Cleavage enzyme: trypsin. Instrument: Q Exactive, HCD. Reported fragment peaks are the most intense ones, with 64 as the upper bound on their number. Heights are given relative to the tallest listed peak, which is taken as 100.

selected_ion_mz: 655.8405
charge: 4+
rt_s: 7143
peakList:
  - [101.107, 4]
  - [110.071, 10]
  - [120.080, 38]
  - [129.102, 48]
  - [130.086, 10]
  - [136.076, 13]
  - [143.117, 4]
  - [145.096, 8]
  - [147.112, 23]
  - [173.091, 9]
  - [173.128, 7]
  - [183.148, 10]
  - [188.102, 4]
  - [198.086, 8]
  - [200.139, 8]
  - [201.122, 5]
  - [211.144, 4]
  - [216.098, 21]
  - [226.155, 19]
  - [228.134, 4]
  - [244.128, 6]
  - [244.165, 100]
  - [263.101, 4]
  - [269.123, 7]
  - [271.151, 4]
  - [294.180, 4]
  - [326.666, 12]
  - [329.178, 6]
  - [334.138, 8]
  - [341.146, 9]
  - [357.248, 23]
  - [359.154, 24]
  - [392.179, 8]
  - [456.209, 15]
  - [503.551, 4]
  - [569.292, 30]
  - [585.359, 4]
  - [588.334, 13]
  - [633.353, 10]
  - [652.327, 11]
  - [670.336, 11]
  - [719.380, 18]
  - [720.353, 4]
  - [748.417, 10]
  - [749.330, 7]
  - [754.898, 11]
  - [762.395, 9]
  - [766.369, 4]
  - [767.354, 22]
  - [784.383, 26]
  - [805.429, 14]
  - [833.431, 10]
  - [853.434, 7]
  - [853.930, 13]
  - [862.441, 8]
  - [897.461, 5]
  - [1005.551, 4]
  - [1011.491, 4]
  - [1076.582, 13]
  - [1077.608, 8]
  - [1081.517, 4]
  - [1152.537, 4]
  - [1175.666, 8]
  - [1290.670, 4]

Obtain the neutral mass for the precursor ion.
Neutral mass = 4 × (m/z − 1.00728) = 2619.333 Da.

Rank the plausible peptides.
KDDPLTNLNTAFDVAEKYLDIPK
P(correct): 0.99
Other contenders: -

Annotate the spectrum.
- 147.112: y1 +K
- 244.165: y2 +P
- 357.248: y3 +I
- 585.359: y5 +LD
- 748.417: y6 +Y
- 1005.551: y8 +EK
- 1076.582: y9 +A
- 1175.666: y10 +V
- 588.334: y10++
- 1290.670: y11 +D
- 719.380: y12++ +F
- 754.898: y13++ +A
- 805.429: y14++ +T
- 862.441: y15++ +N
- 244.128: b2 +KD
- 359.154: b3 +D
- 456.209: b4 +P
- 569.292: b5 +L
- 670.336: b6 +T
- 784.383: b7 +N
- 897.461: b8 +L
- 1011.491: b9 +N
- 129.102: y1-H2O
- 130.086: y1-NH3
- 226.155: y2-H2O
- 853.434: y15-H2O++
- 853.930: y15-NH3++
- 341.146: b3-H2O
- 652.327: b6-H2O
- 326.666: b6-H2O++
- 766.369: b7-H2O
- 767.354: b7-NH3
- 101.107: a1
- 145.096: int. TA-CO
- 173.091: int. TA
- 183.148: int. PL-CO
- 188.102: int. TN-CO
- 198.086: int. TN-H2O
- 200.139: int. NL-CO
- 211.144: int. PL
- 216.098: int. TN
- 228.134: int. NL
- 263.101: int. FD
- 329.178: int. LTN
- 334.138: int. AFD
- 392.179: int. YLD
- 120.080: immonium F
- 136.076: immonium Y